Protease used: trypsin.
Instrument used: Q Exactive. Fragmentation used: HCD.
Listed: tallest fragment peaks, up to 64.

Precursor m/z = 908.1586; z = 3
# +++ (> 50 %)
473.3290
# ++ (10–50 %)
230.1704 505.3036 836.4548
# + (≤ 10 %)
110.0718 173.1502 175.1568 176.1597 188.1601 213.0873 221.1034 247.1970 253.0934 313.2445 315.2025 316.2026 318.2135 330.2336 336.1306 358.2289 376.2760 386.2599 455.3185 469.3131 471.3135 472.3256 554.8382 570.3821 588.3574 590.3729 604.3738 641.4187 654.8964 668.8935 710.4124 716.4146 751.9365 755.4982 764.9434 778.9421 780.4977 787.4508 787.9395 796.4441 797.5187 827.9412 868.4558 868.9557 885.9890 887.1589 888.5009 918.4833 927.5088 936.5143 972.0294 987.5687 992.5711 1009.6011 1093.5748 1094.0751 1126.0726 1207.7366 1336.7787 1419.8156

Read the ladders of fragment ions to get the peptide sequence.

With a charge of 3+, the precursor at m/z 908.1586 amounts to 2721.454 Da as a neutral molecule.

y ladder as read from the C-terminus, with water plus a proton (19.018) as the base:
y1 376.2760: +357.2582 = K(+229.16)
y2 473.3290: +97.0530 = P
y3 588.3574: +115.0284 = D
y4 716.4146: +128.0572 = Q
y5 787.4508: +71.0362 = A
y6 888.5009: +101.0501 = T
y7 987.5687: +99.0678 = V
From the last y ion to the intact peptide (MH+): 1734.89 = an unassigned stretch

Starting from a proton (1.007), the b series reads from the N-terminus:
b1 358.2289: +357.2216 = Q with the terminal +229.16
b2 471.3135: +113.0846 = L/I
b3 570.3821: +99.0686 = V
b4 641.4187: +71.0366 = A
b5 797.5187: +156.1000 = R
b7 1009.6011: +212.0824 = a gap, perhaps D + P
b9 1207.7366: +198.1355 = a gap consistent with V + V
b10 1336.7787: +129.0421 = E

Given the precursor mass, the b ion at 1336.7787 and the y ion at 987.5687 break bonds that are 399.12 apart: an unassigned stretch

The steps fix [TMT6plex]-QLVAR[212.0824 Da][198.1355 Da]E[399.12 Da]VTAQDPK[TMT6plex], where a mass stands for residues that they leave open. Leu and Ile weigh the same, so both are written L.

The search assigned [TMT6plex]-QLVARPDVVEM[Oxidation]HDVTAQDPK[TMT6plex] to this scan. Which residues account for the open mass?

PD weighs 212.080, for the gap of 212.0824.
VV weighs 198.137, for the gap of 198.1355.
M[Oxidation]HD weighs 399.121, for the gap of 399.12.
Its calculated mass is 2721.453 Da, and the precursor gives 2721.454.

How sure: 0.99
Annotated peaks: 110.0718 is immonium H, 213.0873 is int PD, 230.1704 is intact tag, 253.0934 is int HD, 330.2336 is a1, 358.2289 is b1, 376.2760 is y1, 455.3185 is y2-H2O, 471.3135 is b2, 473.3290 is y2, 505.3036 is b7++, 554.8382 is b8++, 570.3821 is b3, 588.3574 is y3, 604.3738 is b9++, 641.4187 is b4, 668.8935 is b10++, 716.4146 is y4, 780.4977 is b5-NH3, 787.4508 is y5, 797.5187 is b5, 868.4558 is b13++, 868.9557 is b13++ M+1, 888.5009 is y6, 987.5687 is y7, 992.5711 is b7-NH3, 1009.6011 is b7, 1207.7366 is b9, 1336.7787 is b10, 1419.8156 is b11-CH4SO